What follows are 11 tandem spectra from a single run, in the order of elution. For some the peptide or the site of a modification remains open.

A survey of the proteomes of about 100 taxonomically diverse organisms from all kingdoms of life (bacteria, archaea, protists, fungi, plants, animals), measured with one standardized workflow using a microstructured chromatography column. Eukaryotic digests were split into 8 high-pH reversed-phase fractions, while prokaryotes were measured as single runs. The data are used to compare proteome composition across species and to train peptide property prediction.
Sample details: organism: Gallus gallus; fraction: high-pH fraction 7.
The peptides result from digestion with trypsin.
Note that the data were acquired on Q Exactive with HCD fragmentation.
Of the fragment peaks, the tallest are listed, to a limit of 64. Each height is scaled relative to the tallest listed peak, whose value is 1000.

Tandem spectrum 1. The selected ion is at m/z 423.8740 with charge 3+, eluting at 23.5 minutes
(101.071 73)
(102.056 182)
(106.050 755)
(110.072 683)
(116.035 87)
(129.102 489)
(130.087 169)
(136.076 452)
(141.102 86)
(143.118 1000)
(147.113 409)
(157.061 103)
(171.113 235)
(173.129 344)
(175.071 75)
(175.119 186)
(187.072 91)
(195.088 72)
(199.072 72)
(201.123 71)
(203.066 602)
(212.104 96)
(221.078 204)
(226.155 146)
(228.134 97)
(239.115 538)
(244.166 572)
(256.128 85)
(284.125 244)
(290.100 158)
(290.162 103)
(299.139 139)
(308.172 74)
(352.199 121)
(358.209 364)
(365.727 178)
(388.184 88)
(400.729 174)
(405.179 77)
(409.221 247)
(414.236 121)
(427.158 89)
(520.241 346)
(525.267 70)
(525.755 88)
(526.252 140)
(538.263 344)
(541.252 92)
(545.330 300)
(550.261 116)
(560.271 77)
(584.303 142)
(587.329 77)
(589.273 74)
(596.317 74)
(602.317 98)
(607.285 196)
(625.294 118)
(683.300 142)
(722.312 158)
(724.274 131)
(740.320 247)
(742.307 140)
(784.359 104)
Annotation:
  143.118 a2+
  110.072 immonium H
  129.102 y1-H2O+
  147.113 y1+
  358.209 y3+
  171.113 b2+
  102.056 immonium E
  130.087 y1-NH3+
  550.261 y10++
  784.359 y7+
  541.252 y10-H2O++
  427.158 SHSD internal
  560.271 y5+
Proposed peptide: AVESVSHSDPNK
P(correct): 65%
Alternatives: GIGSTFFSDPNK (5%); something unlisted (30%)

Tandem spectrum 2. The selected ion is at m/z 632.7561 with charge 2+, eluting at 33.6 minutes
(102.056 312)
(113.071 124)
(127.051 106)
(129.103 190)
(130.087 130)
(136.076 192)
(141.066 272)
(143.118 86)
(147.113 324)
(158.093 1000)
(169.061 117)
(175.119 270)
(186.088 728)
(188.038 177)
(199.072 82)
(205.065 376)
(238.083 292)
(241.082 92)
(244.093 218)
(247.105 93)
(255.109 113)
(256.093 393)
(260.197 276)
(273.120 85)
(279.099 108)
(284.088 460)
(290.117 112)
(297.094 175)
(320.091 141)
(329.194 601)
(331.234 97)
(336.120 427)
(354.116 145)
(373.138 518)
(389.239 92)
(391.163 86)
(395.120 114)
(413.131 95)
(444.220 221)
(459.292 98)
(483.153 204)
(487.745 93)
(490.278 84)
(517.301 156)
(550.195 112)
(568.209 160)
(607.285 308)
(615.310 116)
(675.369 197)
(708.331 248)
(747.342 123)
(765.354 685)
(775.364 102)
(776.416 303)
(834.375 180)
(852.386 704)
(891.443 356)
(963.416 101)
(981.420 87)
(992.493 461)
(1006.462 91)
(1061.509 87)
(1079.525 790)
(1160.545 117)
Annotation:
  158.093 y1-NH3+
  852.386 y8+
  765.354 y7+
  329.194 y3+
  284.088 b3+
  336.120 YDG internal
  256.093 a3+
  102.056 immonium E
  607.285 y5+
  175.119 y1+
  708.331 y6+
  444.220 y4+
  136.076 immonium Y
  834.375 y8-H2O+
  747.342 y7-H2O+
  395.120 b4-H2O+
  127.051 a2+
  963.416 y9-H2O+
  413.131 b4+
  981.420 y9+
Proposed peptide: D(-18.01)GEESGTYDGPR
P(correct): 65%
Alternatives: DGE(-18.01)ESGTYDGPR (20%)
From protein: Protein disulfide-isomerase A3 (PDIA3, Q8JG64)

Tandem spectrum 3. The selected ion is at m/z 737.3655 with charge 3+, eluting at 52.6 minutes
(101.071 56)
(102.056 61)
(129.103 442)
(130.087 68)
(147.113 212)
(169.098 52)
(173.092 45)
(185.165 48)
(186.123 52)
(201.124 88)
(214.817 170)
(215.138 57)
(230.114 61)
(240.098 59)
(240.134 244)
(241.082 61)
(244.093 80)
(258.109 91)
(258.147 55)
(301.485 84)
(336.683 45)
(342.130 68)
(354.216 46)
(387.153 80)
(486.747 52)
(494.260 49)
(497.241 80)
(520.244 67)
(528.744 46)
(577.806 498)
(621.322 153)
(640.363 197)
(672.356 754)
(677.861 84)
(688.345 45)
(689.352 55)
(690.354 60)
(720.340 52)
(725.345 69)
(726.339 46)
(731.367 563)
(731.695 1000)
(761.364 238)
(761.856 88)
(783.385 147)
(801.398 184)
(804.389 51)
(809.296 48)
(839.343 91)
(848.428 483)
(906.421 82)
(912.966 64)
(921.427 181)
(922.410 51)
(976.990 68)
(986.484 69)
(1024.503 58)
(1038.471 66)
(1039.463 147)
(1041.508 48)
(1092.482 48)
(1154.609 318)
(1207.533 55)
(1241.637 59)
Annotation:
  731.695 precursor-NH3+++
  672.356 y6+
  731.367 precursor-H2O+++
  577.806 y10++
  848.428 y15++
  129.103 y1-H2O+
  1154.609 y10+
  761.364 b13-NH3++
  147.113 y1+
  801.398 y7+
  621.322 y11++
  1039.463 b9-NH3+
  783.385 y7-H2O+
  839.343 b7-NH3+
  258.109 b2+
  201.124 IS internal
  677.861 y12++
  387.153 b3+
  497.241 b4-H2O+
  130.087 y1-NH3+
  342.130 PED internal
  976.990 y17++
  1038.471 b9-H2O+
  230.114 a2+
  102.056 immonium E
  241.082 b2-NH3+
  240.098 b2-H2O+
  1241.637 y11+
  101.071 a1+
  1207.533 b11-NH3+
  258.147 y2-H2O+
  169.098 PA internal
  1041.508 y18++
  354.216 PAK(+57.02) internal
  528.744 b9++
  336.683 y6++
Proposed peptide: QEEKPEDISPAK(+57.02)EPPTTEK
P(correct): 75%
Alternatives: something unlisted (25%)

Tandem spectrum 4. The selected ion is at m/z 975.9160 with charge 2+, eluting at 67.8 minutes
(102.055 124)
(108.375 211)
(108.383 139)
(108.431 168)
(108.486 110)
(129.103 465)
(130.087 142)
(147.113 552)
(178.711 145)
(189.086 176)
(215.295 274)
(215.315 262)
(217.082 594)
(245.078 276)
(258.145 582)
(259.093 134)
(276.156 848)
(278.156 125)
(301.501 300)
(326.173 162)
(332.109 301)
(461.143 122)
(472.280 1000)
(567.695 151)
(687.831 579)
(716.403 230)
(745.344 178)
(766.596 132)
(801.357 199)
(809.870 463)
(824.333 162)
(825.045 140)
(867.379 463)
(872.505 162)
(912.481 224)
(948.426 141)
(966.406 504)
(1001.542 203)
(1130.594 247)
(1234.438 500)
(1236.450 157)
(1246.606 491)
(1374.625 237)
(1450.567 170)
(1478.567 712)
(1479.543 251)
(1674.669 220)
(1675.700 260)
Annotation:
  472.280 y4+
  276.156 y2+
  1478.567 b12+
  217.082 b2+
  258.145 y2-H2O+
  687.831 y11++
  147.113 y1+
  966.406 precursor-H2O++
  1234.438 b10+
  129.103 y1-H2O+
  809.870 y13++
  867.379 y14++
  332.109 b3+
  245.078 ED internal
  1130.594 y9+
  716.403 y6+
  1674.669 b14+
  1001.542 y8+
  801.357 y13-NH3++
  745.344 y12++
  189.086 a2+
  1450.567 a12+
  326.173 PVE internal
  872.505 y7+
  130.087 y1-NH3+
  259.093 EE internal
  102.055 immonium E
  461.143 b4+
Proposed peptide: SEDEDEDEERPFPVEK at M+1
P(correct): 99%
Alternatives: nothing close
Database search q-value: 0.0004
From protein: Protein scribble homolog (SCRIB, A0A8V0XTC7)

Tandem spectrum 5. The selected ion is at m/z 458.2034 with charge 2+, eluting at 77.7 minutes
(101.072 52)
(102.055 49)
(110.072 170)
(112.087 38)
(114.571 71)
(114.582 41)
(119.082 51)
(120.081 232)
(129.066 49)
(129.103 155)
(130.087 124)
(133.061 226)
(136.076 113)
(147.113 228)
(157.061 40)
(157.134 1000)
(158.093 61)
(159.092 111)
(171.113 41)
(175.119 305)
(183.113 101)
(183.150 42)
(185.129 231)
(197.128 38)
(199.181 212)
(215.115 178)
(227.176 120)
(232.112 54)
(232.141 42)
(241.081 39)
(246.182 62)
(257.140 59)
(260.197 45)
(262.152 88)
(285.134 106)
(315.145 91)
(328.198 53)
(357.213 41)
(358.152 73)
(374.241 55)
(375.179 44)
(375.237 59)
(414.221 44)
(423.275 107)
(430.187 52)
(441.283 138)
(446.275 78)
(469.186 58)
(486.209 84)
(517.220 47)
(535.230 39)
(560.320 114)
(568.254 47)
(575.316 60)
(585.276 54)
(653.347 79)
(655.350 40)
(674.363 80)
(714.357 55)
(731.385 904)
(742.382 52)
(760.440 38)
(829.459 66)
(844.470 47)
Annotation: none
Proposed peptide: no reliable match

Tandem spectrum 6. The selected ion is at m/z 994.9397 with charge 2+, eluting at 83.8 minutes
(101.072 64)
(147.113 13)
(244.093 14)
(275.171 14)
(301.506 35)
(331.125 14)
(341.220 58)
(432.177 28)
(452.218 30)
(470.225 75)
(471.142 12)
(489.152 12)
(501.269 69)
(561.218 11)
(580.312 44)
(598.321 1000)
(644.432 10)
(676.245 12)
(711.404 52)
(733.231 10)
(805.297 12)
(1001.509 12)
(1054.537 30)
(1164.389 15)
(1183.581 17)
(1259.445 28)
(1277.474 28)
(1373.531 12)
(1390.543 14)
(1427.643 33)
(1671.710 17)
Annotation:
  598.321 y5+
  501.269 y4+
  101.072 immonium Q
  711.404 y6+
  580.312 y5-H2O+
  1427.643 y12+
  1054.537 y9+
  452.218 PPEQ internal
  1259.445 b11-H2O+
  1277.474 b11+
  432.177 b4+
  1183.581 y10+
  1671.710 y14+
  1164.389 b10+
  244.093 QD internal
  1390.543 b12+
  275.171 y2+
  331.125 SQD internal
  147.113 y1+
  676.245 b6+
  1373.531 b12-NH3+
  805.297 b7+
  561.218 b5+
Proposed peptide: TSQDEDEEDDLLPPEQK at M+1
P(correct): 99%
Alternatives: nothing close
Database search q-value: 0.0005
From protein: Transcription factor E2-alpha (TCF3, A0A8V1AFF3)

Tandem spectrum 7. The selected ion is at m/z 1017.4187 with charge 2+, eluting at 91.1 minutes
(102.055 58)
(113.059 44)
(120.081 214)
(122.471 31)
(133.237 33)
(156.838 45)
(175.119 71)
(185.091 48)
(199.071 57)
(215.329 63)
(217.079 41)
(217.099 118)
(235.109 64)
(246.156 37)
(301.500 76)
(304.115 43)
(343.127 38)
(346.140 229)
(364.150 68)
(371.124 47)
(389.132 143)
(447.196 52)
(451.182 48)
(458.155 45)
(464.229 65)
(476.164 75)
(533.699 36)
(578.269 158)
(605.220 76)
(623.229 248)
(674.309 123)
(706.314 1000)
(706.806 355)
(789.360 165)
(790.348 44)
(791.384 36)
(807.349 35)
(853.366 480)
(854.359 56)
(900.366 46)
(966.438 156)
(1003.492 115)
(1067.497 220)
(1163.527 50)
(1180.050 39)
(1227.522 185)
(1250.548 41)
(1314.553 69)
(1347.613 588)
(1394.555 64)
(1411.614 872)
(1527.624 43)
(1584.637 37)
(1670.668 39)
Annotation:
  706.314 y5+
  1411.614 y11+
  1347.613 y11-CH4SO+
  853.366 y6+
  623.229 b6+
  346.140 b3-H2O+
  1067.497 y8+
  120.081 immonium F
  1227.522 y9+
  789.360 y6-CH4SO+
  578.269 y4+
  966.438 y7+
  389.132 ESGD internal
  217.099 b2-H2O+
  1003.492 y8-CH4SO+
  605.220 b6-H2O+
  175.119 y1+
  1314.553 y10+
  364.150 b3+
  464.229 y3+
  235.109 b2+
  102.055 immonium E
  447.196 y3-NH3+
  1163.527 y9-CH4SO+
  451.182 b4+
  185.091 PS internal
  900.366 y15++
  304.115 SES internal
  1670.668 y14+
  246.156 y2+
Proposed peptide: FSESGDPSC(+57.02)TIM(+15.99)QNW(+31.99)AR
P(correct): 90%
Alternatives: nothing close
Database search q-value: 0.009
From protein: Spliceosome associated factor 3, U4/U6 recycling protein (SART3, A0A8V0ZQW6)

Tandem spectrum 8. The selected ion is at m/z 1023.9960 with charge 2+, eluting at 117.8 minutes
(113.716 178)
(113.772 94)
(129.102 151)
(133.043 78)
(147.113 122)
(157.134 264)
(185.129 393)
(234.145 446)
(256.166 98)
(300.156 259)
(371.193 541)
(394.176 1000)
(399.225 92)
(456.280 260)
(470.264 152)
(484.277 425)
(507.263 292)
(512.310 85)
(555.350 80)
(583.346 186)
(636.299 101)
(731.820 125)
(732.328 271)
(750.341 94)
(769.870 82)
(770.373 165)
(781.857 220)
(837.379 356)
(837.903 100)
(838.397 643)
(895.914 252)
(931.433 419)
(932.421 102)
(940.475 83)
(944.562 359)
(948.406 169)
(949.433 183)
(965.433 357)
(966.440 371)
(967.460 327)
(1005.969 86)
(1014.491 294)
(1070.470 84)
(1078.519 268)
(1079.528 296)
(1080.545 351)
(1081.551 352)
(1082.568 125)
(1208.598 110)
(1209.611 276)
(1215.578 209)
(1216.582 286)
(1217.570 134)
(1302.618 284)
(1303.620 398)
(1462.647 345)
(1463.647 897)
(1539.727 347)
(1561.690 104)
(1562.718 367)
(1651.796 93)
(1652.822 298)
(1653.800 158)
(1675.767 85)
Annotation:
  394.176 y3+
  1463.647 y12+ iso1
  371.193 b4+
  234.145 y2+
  484.277 b5+
  1303.620 y11+ iso1
  185.129 b2+
  966.440 y8+ iso1
  965.433 y8+
  837.379 y7+
  1081.551 b10+ iso1
  1080.545 b10+
  1462.647 y12+
  967.460 b9+
  1079.528 y9+ iso1
  1014.491 precursor-NH3++
  507.263 y4+
  1216.582 y10+ iso1
  1302.618 y11+
  1209.611 b11+ iso1
  732.328 y6-H2O+
  1078.519 y9+
  157.134 a2+
  456.280 a5+
  300.156 LAD internal
  1215.578 y10+
  583.346 b6+
  948.406 y8-NH3+
  770.373 b14++ iso1
  129.102 y1-H2O+
  731.820 y12++
  147.113 y1+
  1208.598 b11+
  1561.690 y13+
  636.299 y5+
  837.903 y14++
  256.166 b3+
  750.341 y6+
  1651.796 b15+
  399.225 ADLV internal
  769.870 b14++
  555.350 a6+
  133.043 immonium C(cam)
Proposed peptide: ALADLVC(+57.02)SHIQSNEIC(+57.02)SK at M+2
P(correct): 99%
Alternatives: nothing close
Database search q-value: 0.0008
From protein: Ferrochelatase, mitochondrial (FECH, O42479)

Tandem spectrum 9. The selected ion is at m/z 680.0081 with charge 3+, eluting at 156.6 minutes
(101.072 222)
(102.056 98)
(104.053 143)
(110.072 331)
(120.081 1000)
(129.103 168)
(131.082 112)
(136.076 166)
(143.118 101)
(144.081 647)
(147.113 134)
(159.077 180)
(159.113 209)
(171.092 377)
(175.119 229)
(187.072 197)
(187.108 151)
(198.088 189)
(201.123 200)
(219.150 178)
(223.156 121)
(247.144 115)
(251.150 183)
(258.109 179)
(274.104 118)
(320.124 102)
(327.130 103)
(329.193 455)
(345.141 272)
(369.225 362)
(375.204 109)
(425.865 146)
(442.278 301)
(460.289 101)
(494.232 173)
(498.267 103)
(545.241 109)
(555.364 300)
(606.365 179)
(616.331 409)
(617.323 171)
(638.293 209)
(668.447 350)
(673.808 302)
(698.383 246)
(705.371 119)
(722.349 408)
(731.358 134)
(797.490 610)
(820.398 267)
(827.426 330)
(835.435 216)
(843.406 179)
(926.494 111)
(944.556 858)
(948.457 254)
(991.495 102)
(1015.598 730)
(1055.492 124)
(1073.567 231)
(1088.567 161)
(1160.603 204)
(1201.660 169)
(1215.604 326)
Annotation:
  120.081 immonium F
  442.278 y4-H2O+
  820.398 y7+
  948.457 y8+
  175.119 y1+
  101.072 immonium Q
  219.150 a2+
  104.053 immonium M
  705.371 y6+
  247.144 b2+
  375.204 b3+
  991.495 b9+
  460.289 y4+
Proposed peptide: FVQPTVFGDVQDNMTIAR
P(correct): 90%
Alternatives: nothing close
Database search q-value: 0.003
From protein: aldehyde dehydrogenase (NAD(+)) (ALDH2, A0A8V1ABW8)

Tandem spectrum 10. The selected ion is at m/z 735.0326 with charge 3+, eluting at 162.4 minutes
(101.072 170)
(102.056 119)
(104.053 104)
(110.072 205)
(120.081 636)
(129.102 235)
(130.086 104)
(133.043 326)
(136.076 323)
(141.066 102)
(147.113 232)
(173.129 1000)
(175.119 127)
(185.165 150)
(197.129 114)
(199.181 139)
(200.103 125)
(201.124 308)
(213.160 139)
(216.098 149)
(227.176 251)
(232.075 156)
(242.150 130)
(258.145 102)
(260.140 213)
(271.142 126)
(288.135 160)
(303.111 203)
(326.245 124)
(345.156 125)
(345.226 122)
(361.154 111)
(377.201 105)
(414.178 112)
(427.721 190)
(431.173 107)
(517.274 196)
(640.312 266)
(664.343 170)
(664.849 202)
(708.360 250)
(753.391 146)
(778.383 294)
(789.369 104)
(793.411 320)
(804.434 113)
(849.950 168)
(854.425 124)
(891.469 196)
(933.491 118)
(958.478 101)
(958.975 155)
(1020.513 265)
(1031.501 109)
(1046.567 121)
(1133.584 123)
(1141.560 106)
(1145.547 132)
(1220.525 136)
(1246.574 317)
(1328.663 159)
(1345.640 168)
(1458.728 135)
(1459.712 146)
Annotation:
  120.081 immonium F
  133.043 immonium C(cam)
  793.411 y15++
  201.124 y2-NH3+
  708.360 y13++
  129.102 y1-H2O+
  147.113 y1+
  260.140 a2+
  664.849 y12++
  849.950 y16++
  288.135 b2+
  1328.663 y12+
  958.975 y18++ iso1
  345.156 b3+
  102.056 immonium E
  1031.501 y9+
  130.086 y1-NH3+
  258.145 GIS internal
  141.066 b1+
  958.478 y18++
Proposed peptide: (+26.02)-NFGC(+57.02)LGISPSLEGLRDENAK
P(correct): 40%
Alternatives: something unlisted (60%)

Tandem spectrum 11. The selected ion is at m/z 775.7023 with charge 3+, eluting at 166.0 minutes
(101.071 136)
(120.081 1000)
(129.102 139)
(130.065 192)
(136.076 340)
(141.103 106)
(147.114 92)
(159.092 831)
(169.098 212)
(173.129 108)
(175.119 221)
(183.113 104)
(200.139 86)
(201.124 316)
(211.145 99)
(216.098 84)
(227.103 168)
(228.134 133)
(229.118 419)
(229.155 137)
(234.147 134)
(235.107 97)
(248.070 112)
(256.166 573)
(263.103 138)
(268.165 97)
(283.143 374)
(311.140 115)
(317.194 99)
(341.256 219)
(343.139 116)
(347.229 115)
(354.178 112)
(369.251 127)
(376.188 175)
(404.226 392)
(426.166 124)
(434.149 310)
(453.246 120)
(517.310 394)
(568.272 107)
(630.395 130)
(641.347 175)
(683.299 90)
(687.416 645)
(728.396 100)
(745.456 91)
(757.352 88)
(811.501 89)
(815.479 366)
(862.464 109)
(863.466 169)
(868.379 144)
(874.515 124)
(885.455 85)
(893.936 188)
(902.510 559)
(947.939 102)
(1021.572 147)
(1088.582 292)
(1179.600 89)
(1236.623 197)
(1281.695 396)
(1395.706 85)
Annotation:
  120.081 immonium F
  229.118 b2+
  1281.695 y10+
  136.076 immonium Y
  201.124 a2+
  893.936 y14++
  376.188 b3+
  641.347 y10++
  1021.572 y8+
  129.102 y1-H2O+
  234.147 y2+
  874.515 y7+
  426.166 DFY internal
  347.229 y3+
  147.114 y1+
  745.456 y6+
  1395.706 y11+
Proposed peptide: IDFYFDENPYFENK(+57.02)VLSK
P(correct): 40%
Alternatives: something unlisted (60%)